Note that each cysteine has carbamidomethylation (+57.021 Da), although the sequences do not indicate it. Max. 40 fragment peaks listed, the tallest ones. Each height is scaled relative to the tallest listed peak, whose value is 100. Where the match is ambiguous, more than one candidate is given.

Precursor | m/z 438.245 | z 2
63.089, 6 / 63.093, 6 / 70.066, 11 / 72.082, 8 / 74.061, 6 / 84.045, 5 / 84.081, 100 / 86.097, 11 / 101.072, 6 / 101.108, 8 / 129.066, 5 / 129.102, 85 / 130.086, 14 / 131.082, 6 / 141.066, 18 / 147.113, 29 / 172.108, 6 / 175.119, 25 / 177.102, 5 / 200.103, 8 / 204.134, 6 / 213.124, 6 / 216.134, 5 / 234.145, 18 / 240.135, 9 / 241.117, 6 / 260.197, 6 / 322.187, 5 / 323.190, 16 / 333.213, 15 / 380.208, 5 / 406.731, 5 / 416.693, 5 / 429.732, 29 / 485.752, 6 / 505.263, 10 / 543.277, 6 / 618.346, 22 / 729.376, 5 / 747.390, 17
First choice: KELGDVSK - 99%
Modified residues: none
Chemical formula: C37H66N10O14
Calculated monoisotopic mass: 874.4760 Da
Intensity explained: 71%
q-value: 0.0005
Neutral mass: 874.475 Da
Cleavage: one end was not made by the enzyme
Stretches of unproven order: G4-D5
What each peak is:
63.089, 6 = ? / 63.093, 6 = ? / 70.066, 11 = ? / 72.082, 8 = imm V / 74.061, 6 = ? / 84.045, 5 = imm E-H2O / 84.081, 100 = imm K-NH3 / 86.097, 11 = imm L/I / 101.072, 6 = ? / 101.108, 8 = a1 / 129.066, 5 = ? / 129.102, 85 = y1-H2O / 130.086, 14 = y1-NH3 / 131.082, 6 = ? / 141.066, 18 = ? / 147.113, 29 = y1 / 172.108, 6 = ? / 175.119, 25 = ? / 177.102, 5 = ? / 200.103, 8 = ? / 204.134, 6 = ? / 213.124, 6 = ? / 216.134, 5 = y2-H2O / 234.145, 18 = y2 / 240.135, 9 = b2-H2O / 241.117, 6 = b2-NH3 / 260.197, 6 = ? / 322.187, 5 = ? / 323.190, 16 = ? / 333.213, 15 = y3 / 380.208, 5 = ? / 406.731, 5 = ? / 416.693, 5 = ? / 429.732, 29 = precursor-NH3^2+ / 485.752, 6 = ? / 505.263, 10 = y5 / 543.277, 6 = b5 / 618.346, 22 = y6 / 729.376, 5 = b7 / 747.390, 17 = y7

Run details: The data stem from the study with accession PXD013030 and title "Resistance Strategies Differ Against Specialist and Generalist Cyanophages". The digesting enzyme was trypsin. MS/MS on Q Exactive, fragmentation by HCD.